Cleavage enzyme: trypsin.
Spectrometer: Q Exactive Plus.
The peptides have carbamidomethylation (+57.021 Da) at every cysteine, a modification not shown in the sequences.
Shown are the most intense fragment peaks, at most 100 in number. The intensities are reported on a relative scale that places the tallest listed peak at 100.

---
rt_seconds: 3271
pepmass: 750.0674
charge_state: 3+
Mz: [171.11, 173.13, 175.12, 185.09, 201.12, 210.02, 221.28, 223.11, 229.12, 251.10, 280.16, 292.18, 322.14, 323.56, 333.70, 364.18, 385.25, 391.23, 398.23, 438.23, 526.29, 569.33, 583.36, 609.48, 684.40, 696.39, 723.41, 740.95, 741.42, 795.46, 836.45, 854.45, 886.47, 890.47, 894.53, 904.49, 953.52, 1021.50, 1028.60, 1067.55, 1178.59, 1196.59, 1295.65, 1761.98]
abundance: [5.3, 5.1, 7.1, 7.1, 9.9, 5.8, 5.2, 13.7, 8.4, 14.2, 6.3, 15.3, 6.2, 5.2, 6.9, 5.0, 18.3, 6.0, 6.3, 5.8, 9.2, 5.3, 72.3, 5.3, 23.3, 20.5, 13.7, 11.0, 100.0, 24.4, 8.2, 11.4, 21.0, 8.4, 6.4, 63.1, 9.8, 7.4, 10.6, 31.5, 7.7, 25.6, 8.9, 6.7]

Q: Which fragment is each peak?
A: GI internal (171.11); SL-28 internal (173.13); y1 (175.12); SP internal (185.09); SL internal (201.12); LD internal (229.12); y5^2 (292.18); YGT internal (322.14); y6-18^2 (333.70); y3 (385.25); b5-18 (438.23); PSLLD internal (526.29); b6 (569.33); y5 (583.36); y6 (684.40); y7-18 (723.41); y7 (741.42); b9-18 (836.45); b9 (854.45); y8-18 (886.47); y8 (904.49); b10 (953.52); y9 (1067.55); y10-18 (1178.59); y10 (1196.59); y11 (1295.65)

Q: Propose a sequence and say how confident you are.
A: ASPSLLDGIVVEYYGTPTPLR
Probability: 99%

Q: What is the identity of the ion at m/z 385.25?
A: m/z 385.25 is assigned as y3, that is, the last 3 residues (PLR), charge 1+.

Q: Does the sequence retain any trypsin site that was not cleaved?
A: The peptide contains none.